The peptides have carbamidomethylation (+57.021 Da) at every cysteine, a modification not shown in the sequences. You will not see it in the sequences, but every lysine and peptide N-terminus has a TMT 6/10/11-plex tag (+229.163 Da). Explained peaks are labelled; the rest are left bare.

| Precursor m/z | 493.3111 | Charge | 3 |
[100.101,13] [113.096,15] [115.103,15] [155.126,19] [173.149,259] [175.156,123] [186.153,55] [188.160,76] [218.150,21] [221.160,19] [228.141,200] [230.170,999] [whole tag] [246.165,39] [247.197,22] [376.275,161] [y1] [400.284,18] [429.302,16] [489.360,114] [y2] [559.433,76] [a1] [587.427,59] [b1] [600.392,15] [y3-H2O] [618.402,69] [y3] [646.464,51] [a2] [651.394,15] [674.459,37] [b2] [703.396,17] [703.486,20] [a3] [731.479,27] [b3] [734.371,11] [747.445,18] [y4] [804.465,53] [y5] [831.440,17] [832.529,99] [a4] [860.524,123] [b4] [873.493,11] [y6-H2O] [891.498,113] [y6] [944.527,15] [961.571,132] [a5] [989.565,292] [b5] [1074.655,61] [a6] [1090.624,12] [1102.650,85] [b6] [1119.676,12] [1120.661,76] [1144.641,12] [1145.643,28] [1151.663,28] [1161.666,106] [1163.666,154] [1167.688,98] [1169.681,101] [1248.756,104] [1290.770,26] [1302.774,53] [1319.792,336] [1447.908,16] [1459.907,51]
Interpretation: KSGEEIK
P(correct): 99%
Modifications: only the fixed ones | Elemental formula: C57[13C]12H119N12[15N]3O19 | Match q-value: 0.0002 | Species: Staphylococcus aureus | Neutral mass: 1476.911 Da | Residues the ladder does not order: none

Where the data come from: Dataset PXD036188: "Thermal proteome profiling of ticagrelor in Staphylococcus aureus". This sample is of Staphylococcus aureus origin. The enzyme used for digestion was trypsin. Measurements were performed with Q Exactive as the instrument.